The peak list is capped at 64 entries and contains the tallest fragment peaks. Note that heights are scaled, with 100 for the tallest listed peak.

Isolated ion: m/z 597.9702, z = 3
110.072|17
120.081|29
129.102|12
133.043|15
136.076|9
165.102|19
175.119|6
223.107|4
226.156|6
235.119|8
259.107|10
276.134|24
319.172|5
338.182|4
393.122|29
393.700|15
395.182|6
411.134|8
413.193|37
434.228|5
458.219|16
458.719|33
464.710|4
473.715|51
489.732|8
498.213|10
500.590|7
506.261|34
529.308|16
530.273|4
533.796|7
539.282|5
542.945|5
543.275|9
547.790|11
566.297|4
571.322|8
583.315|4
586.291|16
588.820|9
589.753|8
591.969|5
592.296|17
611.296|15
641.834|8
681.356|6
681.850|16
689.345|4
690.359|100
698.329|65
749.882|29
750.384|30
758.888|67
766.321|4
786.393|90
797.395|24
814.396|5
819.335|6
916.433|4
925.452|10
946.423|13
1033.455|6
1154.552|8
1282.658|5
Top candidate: FQHPKTQQVSLC(+57.02)YR
Chance of being right: 99%
Modifications: carbamidomethylation on C12; Elemental formula: C79H122N24O22S; Monoisotopic mass: 1790.8886 Da; Precursor mass error: +0.1 ppm; Share of listed intensity explained: 60%; Order taken from the database: F1-Q2, T6-Q7
Marked peaks:
* 110.07 = immonium H
* 120.08 = immonium F
* 133.04 = immonium C(cam)
* 136.08 = immonium Y
* 175.12 = y1
* 226.16 = int(PK)
* 235.12 = int(HP)
* 259.11 = b2-NH3
* 276.13 = b2
* 338.18 = y2
* 395.18 = b3-H2O
* 413.19 = b3
* 434.23 = b7++
* 498.21 = y3
* 506.26 = y12+++
* 539.28 = b9-NH3++
* 547.79 = b9++
* 591.97 = precursor-H2O+++
* 592.30 = precursor-NH3+++
* 611.30 = y4
* 641.83 = y10++
* 681.36 = y11-H2O++
* 681.85 = y11-NH3++
* 690.36 = y11++
* 698.33 = y5
* 749.88 = y12-H2O++
* 750.38 = y12-H2O++ iso1
* 758.89 = y12++
* 797.40 = y6
* 814.40 = y13-NH3++
* 925.45 = y7
* 1154.55 = y9
* 1282.66 = y10

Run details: Conditions of this sample: run type: standard. The experiment used HCD for fragmentation. Material: synthetic peptides.